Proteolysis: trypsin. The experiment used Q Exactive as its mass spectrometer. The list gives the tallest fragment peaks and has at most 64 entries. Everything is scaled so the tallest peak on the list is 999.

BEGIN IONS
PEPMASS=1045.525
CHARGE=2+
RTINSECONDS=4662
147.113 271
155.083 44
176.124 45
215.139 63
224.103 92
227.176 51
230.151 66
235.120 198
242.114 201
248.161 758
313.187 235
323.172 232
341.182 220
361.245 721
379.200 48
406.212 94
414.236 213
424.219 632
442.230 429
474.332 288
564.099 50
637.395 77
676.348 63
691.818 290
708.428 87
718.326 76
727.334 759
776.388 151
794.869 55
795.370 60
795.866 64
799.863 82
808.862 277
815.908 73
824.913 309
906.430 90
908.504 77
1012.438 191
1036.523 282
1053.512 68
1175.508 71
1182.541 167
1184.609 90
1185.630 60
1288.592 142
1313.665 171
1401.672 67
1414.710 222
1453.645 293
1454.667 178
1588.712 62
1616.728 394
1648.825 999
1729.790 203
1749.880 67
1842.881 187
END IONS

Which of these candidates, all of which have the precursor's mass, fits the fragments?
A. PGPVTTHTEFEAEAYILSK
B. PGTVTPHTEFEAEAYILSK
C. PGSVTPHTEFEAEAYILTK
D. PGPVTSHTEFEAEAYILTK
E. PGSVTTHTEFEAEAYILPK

C: PGSVTPHTEFEAEAYILTK.

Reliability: 0.99
Peak annotations:
y1	147.113
y2	248.161
y3	361.245
y4	474.332
y5	637.395
y6	708.428
y8	908.504
y10	1184.609
y11	1313.665
y12	1414.710
y13 2+	776.388
y14	1648.825
y14 2+	824.913
y15	1749.880
b2	155.083
b3	242.114
b4	341.182
b5	442.230
b7	676.348
b9	906.430
b10	1053.512
b11	1182.541
b13 2+	691.818
b14	1453.645
b14 2+	727.334
b15	1616.728
b15 2+	808.862
b16	1729.790
b17	1842.881
y2-H2O	230.151
y14-H2O 2+	815.908
b3-H2O	224.103
b4-H2O	323.172
b5-H2O	424.219
b14-H2O 2+	718.326
b15-H2O 2+	799.863
a4	313.187
a5	414.236
precursor-H2O 2+	1036.523
internal LT	215.139
internal IL	227.176
internal PH	235.120